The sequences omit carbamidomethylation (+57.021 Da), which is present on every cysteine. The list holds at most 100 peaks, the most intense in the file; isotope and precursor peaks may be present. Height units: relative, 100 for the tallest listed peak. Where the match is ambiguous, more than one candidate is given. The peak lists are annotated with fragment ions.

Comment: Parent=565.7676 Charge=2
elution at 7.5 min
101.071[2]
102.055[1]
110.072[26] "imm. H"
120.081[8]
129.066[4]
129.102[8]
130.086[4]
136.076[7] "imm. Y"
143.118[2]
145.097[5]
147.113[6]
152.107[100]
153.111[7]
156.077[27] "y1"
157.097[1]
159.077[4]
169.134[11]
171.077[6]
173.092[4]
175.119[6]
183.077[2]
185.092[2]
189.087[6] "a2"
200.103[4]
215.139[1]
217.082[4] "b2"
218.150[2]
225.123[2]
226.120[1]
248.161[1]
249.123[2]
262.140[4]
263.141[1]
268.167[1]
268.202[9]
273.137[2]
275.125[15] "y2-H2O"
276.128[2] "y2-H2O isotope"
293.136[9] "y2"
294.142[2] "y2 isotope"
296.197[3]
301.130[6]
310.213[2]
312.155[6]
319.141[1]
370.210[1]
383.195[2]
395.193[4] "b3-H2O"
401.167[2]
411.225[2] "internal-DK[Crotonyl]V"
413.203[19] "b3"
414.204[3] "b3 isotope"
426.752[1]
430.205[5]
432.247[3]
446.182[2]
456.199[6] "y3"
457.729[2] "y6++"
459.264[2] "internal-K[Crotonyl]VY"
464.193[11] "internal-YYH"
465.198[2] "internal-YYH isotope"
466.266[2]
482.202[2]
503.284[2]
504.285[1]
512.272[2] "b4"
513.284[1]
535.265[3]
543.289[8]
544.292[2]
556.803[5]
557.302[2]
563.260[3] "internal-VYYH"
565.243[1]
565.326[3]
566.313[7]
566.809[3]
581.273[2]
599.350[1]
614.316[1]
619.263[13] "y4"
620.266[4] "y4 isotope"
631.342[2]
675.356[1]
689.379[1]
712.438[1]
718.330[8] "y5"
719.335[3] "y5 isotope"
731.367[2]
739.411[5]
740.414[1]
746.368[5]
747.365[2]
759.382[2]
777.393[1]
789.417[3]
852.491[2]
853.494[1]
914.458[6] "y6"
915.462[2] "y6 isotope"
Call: TDK[Crotonyl]VYYHH, 0.90
PTMs: crotonylation on K3 | Calculated monoisotopic mass: 1129.5193 Da | Explained intensity: 37% | Protein: Large ribosomal subunit protein uL13 (rplM, P0AA12) | Protein's organism: Escherichia coli | Residues the ladder does not order: T1-D2

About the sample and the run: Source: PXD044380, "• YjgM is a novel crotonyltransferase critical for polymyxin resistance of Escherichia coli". The specimen is from Escherichia coli. The sample: material: whole-cell protein; genotype: wild type; extract: crotonyl-lysine peptide enrichment. Digestion was done with trypsin. Fragment spectra were generated by HCD and measured on Q Exactive.